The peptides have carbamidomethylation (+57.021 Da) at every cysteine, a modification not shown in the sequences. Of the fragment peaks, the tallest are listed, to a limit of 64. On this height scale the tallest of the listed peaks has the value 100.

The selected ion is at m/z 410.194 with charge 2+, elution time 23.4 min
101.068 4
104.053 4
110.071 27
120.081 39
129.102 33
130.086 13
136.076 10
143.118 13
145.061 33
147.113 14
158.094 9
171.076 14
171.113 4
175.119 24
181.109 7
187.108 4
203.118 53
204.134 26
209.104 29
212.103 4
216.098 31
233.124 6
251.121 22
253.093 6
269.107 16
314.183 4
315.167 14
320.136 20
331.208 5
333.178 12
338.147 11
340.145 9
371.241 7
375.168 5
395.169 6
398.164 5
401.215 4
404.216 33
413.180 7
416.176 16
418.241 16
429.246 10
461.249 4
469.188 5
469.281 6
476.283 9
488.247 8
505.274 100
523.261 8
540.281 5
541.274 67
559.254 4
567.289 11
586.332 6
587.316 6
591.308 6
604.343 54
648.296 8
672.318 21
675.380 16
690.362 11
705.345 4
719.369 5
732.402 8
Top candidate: FMHAEGK (99%)
Mods: none
Molecular formula: C36H54N10O10S
Calculated monoisotopic mass: 818.3745 Da
Share of listed intensity explained: 41%
Bonds covered: 6 of 6
Observed mass: 818.373 Da
Peak identities: 104.053 -> immonium M; 110.071 -> immonium H; 120.081 -> immonium F; 129.102 -> y1-H2O; 130.086 -> y1-NH3; 147.113 -> y1; 187.108 -> y2-NH3; 204.134 -> y2; 251.121 -> a2; 315.167 -> y3-H2O; 320.136 -> int. HAE-H2O; 333.178 -> y3; 338.147 -> int. HAE; 340.145 -> int. MHA; 395.169 -> int. HAEG; 398.164 -> b3-H2O; 404.216 -> y4; 416.176 -> b3; 469.188 -> int. MHAE; 523.261 -> y5-H2O; 541.274 -> y5; 672.318 -> y6
Probable co-eluting peptide: SGAVSSGVR, 2+, precursor 410.22. Ions: 145.061 -> b2; 175.119 -> y1; 216.098 -> b3; 331.208 -> y3; 418.241 -> y4; 505.274 -> y5; 604.343 -> y6; 675.380 -> y7; 732.402 -> y8

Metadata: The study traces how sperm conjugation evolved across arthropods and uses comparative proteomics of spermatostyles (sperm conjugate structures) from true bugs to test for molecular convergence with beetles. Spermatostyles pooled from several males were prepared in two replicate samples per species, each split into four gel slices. Recorded for this sample: organism: Cuerna striata; material: spermatostyles (pooled from several males); extract: SDS-PAGE gel slice, in-gel tryptic digest; fraction: gel slice 3. The peptides result from digestion with trypsin. Instrument: Orbitrap Fusion Lumos.